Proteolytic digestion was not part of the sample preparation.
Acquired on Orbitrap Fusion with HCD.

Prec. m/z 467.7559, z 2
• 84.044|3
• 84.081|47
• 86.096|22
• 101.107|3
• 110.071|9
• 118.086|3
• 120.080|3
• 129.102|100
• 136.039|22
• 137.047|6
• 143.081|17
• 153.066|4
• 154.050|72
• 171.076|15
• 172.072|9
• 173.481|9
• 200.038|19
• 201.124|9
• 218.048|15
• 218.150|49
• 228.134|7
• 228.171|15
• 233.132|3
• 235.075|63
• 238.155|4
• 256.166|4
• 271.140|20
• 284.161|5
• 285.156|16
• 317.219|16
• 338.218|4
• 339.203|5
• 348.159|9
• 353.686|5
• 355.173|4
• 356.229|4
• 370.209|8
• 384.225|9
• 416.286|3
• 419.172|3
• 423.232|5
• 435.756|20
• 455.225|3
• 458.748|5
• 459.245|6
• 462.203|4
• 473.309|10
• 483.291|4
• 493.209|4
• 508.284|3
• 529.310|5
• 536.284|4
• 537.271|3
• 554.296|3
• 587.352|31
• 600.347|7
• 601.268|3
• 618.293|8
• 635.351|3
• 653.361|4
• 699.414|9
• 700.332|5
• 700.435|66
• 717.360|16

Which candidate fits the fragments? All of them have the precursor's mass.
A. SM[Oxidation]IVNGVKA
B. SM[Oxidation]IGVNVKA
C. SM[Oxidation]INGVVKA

C, namely SM[Oxidation]INGVVKA. Counting the matched b and y ions gives 9 for A, 9 for B and 12 for C.

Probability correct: 99%
Marked peaks: {"y2 +KA": 218.150, "y3 +V": 317.219, "y4 +V": 416.286, "y5 +G": 473.309, "y6 +N": 587.352, "y7 +I": 700.435, "b2 +SM[Oxidation]": 235.075, "b3 +I": 348.159, "b4 +N": 462.203, "b6 +GV": 618.293, "b7 +V": 717.360, "b8++ +K": 423.232, "y2-NH3": 201.124, "b2-CH4SO": 171.076, "b3-CH4SO": 284.161, "b5-CH4SO": 455.225, "b6-CH4SO": 554.296, "b6-NH3": 601.268, "b7-CH4SO": 653.361, "b7-NH3": 700.332, "precursor-CH4SO++": 435.756, "precursor-H2O++": 458.748, "precursor-NH3++": 459.245, "int. GVV": 256.166, "int. NGV": 271.140, "int. ING": 285.156, "int. NGVV": 370.209, "int. INGV": 384.225, "imm K-NH3": 84.081, "imm L/I": 86.096, "imm K": 101.107}